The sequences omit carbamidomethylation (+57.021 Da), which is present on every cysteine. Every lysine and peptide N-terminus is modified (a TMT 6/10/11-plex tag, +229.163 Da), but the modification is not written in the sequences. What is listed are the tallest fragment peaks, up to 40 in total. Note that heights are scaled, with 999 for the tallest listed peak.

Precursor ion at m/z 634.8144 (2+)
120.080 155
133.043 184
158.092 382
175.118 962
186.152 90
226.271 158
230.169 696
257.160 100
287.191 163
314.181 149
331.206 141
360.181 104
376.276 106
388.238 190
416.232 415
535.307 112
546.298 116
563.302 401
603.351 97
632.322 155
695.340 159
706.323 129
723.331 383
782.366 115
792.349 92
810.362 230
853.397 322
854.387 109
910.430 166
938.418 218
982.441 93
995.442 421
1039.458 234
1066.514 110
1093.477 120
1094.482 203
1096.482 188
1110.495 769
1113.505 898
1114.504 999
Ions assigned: {"y1 +R": 175.118, "y3 +GV": 331.206, "y5 +SQ": 546.298, "y6 +C": 706.323, "y7 +F": 853.397, "y8 +E": 982.441, "b1 +G": 287.191, "b2 +E": 416.232, "b3 +F": 563.302, "b4 +C": 723.331, "b5 +S": 810.362, "b6 +Q": 938.418, "b7 +G": 995.442, "y1-NH3": 158.092, "y2-NH3": 257.160, "y3-NH3": 314.181, "b5-H2O": 792.349, "a2": 388.238, "a3": 535.307, "a4": 695.340, "a5": 782.366, "a6": 910.430, "F immonium": 120.080, "C(cam) immonium": 133.043, "cleaved tag": 230.169}
Proposed peptides:
1) GEFCSQGVR [almost certain, 99%]
PTMs: only the fixed ones; Calculated mass: 1267.6182 Da; Error: -3.1 ppm; Explained intensity: 60%; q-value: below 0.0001; Protein match: Vacuolar protein sorting-associated protein 51 homolog (VPS51, Q9UID3); Residues: 482-490; Organism: Homo sapiens; Order taken from the database: none

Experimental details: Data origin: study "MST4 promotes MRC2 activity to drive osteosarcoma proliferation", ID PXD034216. Origin (species): Homo sapiens. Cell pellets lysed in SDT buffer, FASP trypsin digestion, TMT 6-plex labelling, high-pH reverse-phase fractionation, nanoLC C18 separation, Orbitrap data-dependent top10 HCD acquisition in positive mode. Sample details: strain: SaOS-2; material: osteosarcoma cells; tmt mix: MST4 overexpression and empty vector control, three replicates each. Protein cleavage by trypsin. Fragment spectra were generated by HCD and measured on Orbitrap Fusion.